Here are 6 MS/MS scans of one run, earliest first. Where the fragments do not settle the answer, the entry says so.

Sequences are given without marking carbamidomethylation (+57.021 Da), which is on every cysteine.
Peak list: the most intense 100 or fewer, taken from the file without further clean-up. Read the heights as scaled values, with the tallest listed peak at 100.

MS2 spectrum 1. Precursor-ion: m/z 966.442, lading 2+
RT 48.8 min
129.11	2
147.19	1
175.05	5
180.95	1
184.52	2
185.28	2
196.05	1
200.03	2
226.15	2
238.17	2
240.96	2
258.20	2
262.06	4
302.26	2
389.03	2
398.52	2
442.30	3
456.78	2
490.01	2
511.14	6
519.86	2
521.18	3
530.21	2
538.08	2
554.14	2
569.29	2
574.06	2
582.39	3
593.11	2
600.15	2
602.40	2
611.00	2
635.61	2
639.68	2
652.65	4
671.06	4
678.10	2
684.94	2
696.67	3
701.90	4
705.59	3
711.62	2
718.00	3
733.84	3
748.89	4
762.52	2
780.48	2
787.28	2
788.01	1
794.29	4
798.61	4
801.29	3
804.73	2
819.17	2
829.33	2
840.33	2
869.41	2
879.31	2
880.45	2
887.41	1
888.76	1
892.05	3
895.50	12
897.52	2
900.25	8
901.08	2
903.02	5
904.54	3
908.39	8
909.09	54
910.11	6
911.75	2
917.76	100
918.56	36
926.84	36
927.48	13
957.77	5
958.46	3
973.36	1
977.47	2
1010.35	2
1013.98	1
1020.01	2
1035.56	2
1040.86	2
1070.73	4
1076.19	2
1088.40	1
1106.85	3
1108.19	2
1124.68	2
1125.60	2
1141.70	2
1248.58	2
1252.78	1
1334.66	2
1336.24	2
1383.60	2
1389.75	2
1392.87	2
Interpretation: RGNNS[+79.9663]AQNLTTSSSTASR - 0.95
Monoisotopic mass: 1930.8494 Da
Cleavages seen: 4 of 17
From protein: Activator of SKN7 protein 10 (ASK10, P48361)
Annotated peaks:
175.05 → y1
262.06 → y2
521.18 → y5
442.30 → b4
511.14 → b5-H3PO4
582.39 → b6-H3PO4
129.11 → a1
1383.60 → a13
917.76 → parent-H3PO4²⁺

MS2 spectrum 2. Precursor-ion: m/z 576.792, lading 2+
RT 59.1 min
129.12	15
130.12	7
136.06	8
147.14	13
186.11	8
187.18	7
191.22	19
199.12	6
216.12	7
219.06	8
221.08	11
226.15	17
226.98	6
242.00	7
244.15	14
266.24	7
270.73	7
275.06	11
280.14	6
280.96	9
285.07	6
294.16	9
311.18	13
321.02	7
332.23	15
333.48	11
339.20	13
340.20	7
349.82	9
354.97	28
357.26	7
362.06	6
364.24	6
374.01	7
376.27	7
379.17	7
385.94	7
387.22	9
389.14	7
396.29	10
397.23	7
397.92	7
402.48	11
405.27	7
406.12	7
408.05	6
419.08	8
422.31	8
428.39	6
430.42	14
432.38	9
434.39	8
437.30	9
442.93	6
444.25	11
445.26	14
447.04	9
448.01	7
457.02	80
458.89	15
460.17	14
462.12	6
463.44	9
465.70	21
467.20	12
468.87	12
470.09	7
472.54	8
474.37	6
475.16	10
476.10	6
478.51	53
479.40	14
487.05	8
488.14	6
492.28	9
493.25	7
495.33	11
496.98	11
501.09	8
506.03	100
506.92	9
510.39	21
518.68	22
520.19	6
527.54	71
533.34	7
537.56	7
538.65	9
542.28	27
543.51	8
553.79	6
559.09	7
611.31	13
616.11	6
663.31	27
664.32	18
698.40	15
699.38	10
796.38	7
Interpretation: ENISS[+79.9663]PLGKK - 0.75 / ENIS[+79.9663]SPLGKK - 0.20
Positional isomers that this scan does not fully resolve.
From protein: Serine/threonine-protein phosphatase 4 regulatory subunit 2 (PSY4, P38193)
Annotated peaks, taking the likeliest candidate:
147.14 → y1
275.06 → y2
332.23 → y3
445.26 → y4
542.28 → y5
796.38 → y7
244.15 → b2
357.26 → b3
444.25 → b4
129.12 → y1-H2O
698.40 → y7-H3PO4
226.15 → b2-H2O
339.20 → b3-H2O
216.12 → a2
611.31 → y6-H3PO4 or b5
527.54 → parent-H3PO4²⁺

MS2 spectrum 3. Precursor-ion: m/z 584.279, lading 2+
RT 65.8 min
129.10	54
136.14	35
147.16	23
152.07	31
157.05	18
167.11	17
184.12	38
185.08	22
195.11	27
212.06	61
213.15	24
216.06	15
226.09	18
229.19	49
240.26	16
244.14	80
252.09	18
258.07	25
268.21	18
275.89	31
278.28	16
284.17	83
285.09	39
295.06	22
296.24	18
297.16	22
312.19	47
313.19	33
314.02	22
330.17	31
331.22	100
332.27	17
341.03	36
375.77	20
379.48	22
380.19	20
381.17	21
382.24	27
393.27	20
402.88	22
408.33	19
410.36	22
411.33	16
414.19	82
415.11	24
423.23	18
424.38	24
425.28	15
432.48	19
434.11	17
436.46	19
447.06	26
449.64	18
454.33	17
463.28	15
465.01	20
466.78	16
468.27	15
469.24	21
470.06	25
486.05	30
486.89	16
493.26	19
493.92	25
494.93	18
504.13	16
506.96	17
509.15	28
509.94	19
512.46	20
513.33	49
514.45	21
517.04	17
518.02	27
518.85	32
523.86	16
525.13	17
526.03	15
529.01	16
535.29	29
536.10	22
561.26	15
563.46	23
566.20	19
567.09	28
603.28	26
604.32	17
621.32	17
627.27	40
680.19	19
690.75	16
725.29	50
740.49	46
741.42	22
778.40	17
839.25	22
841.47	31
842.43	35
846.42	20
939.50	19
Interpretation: NNTLNVTPS[+79.9663]K - 0.50 / NNTLNVT[+79.9663]PSK - 0.50
Positional isomers that this scan does not fully resolve.
From protein: Regulatory protein SIR4 (SIR4, P11978)
Annotated peaks, taking the likeliest candidate:
147.16 → y1
725.29 → y6
939.50 → y8
229.19 → b2
330.17 → b3
129.10 → y1-H2O
216.06 → y2-H3PO4
414.19 → y4-H3PO4
513.33 → y5-H3PO4
627.27 → y6-H3PO4
740.49 → y7-H3PO4
841.47 → y8-H3PO4
212.06 → b2-NH3
312.19 → b3-H2O
415.11 → y4-H3PO4 iso1
514.45 → y5-H3PO4 iso1
741.42 → y7-H3PO4 iso1

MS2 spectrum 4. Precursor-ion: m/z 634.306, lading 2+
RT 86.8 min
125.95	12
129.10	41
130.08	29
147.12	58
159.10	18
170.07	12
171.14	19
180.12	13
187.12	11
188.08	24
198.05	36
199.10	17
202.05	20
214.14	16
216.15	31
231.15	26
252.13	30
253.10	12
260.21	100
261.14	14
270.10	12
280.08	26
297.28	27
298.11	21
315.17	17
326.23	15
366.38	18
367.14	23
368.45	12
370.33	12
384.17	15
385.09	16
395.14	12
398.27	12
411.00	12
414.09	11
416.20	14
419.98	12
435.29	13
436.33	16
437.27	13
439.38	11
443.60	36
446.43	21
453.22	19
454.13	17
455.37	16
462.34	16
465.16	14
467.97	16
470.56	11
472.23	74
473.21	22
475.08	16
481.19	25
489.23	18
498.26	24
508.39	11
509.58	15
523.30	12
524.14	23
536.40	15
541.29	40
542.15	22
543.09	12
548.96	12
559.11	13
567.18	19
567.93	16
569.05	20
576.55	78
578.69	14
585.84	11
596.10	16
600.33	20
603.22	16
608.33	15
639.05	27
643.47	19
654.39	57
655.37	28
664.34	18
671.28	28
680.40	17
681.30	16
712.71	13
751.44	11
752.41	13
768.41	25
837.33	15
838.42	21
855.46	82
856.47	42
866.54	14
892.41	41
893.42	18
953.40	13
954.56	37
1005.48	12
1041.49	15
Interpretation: QSVSNLS[+79.9663]PDLK - 0.98
Monoisotopic mass: 1266.5857 Da
Cleavages seen: 7 of 10
From protein: Kinetochore-associated protein DSN1 (DSN1, P40568)
Annotated peaks:
147.12 → y1
260.21 → y2
472.23 → y4
752.41 → y6
866.54 → y7
953.40 → y8
216.15 → b2
315.17 → b3
129.10 → y1-H2O
541.29 → y5-H3PO4
654.39 → y6-H3PO4
768.41 → y7-H3PO4
855.46 → y8-H3PO4
954.56 → y9-H3PO4
1041.49 → y10-H3PO4
198.05 → b2-H2O
384.17 → b4-H2O
498.26 → b5-H2O
188.08 → a2
473.21 → y4 iso1
655.37 → y6-H3PO4 iso1
856.47 → y8-H3PO4 iso1

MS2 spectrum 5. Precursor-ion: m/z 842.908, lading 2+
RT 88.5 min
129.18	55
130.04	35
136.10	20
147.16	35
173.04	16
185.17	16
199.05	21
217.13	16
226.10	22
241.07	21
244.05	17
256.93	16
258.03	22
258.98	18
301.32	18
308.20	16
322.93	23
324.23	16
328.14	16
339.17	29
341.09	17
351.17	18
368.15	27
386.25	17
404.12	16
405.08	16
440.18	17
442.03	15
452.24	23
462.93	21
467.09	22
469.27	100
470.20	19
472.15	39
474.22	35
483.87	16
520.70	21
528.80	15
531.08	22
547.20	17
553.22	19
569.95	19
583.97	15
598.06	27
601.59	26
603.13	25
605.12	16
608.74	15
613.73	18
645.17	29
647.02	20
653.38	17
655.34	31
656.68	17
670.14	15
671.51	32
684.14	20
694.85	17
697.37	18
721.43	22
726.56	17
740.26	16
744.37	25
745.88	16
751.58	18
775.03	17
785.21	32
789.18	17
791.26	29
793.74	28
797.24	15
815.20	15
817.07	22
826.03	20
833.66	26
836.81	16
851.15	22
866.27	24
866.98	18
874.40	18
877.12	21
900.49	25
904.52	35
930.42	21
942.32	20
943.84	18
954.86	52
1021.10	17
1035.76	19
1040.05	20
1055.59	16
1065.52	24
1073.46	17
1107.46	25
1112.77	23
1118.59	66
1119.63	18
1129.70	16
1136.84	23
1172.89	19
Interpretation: KEQT[+79.9663]PFNDIQSAVK - 0.99
Monoisotopic mass: 1683.7869 Da
Cleavages seen: 6 of 13
From protein: Sterol uptake control protein 2 (UPC2, Q12151)
Annotated peaks:
147.16 → y1
404.12 → y4
874.40 → y8
1118.59 → y10
258.03 → b2
386.25 → b3
129.18 → y1-H2O
241.07 → b2-NH3
368.15 → b3-H2O
469.27 → b4-H3PO4
942.32 → b8-H3PO4
472.15 → b8-H3PO4²⁺
1055.59 → b9-H3PO4
671.51 → b12-H3PO4²⁺
470.20 → b4-H3PO4 iso1
1119.63 → y10 iso1

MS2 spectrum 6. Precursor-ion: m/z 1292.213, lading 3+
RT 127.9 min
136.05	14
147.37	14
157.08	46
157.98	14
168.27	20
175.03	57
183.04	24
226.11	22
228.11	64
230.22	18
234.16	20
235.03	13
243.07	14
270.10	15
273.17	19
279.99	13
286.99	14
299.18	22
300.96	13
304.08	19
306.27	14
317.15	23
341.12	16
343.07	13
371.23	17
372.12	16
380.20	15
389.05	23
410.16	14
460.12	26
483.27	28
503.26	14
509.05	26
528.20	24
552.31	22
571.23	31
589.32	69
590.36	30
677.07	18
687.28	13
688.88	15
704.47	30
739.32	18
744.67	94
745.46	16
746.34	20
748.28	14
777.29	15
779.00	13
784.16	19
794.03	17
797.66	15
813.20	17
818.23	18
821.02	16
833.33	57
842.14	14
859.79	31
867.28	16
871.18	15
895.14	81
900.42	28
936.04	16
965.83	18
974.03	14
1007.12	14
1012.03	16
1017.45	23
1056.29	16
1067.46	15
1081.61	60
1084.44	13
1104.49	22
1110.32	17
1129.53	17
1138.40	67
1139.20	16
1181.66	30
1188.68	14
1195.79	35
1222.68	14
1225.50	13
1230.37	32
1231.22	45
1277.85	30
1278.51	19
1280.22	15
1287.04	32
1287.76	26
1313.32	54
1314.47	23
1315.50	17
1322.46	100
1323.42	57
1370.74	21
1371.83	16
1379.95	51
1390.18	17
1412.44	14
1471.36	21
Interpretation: SSAAASDNDSIDAIS[+79.9663]DLEEDANDGLVDRDEDEGVER - 0.90
Monoisotopic mass: 3873.5821 Da
Cleavages seen: 11 of 35
From protein: GPN-loop GTPase 1 (NPA3, P47122)
Annotated peaks:
304.08 → y2
460.12 → y4
589.32 → y5
833.33 → y7
1104.49 → y9
895.14 → y16²⁺
1081.61 → y19²⁺
1138.40 → y20²⁺
1195.79 → y21²⁺
797.66 → y21³⁺
317.15 → b4
1222.68 → b24²⁺
1322.46 → y24-H3PO4²⁺
1379.95 → y25-H3PO4²⁺
228.11 → b3-H2O
299.18 → b4-H2O
157.08 → y1-H2O or b2-H2O
175.03 → y1 or b2
687.28 → b8-NH3 or y6-NH3
704.47 → y6 or b8
1230.37 → b25-H3PO4²⁺ or y22-H3PO4²⁺

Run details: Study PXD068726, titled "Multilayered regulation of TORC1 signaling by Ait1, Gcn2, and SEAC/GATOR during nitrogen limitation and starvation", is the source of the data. The origin of the sample is Saccharomyces cerevisiae. Enzymatic digestion was performed using trypsin. The peptides were measured on Orbitrap Fusion Lumos. Fragment tolerance: 0.5 m/z.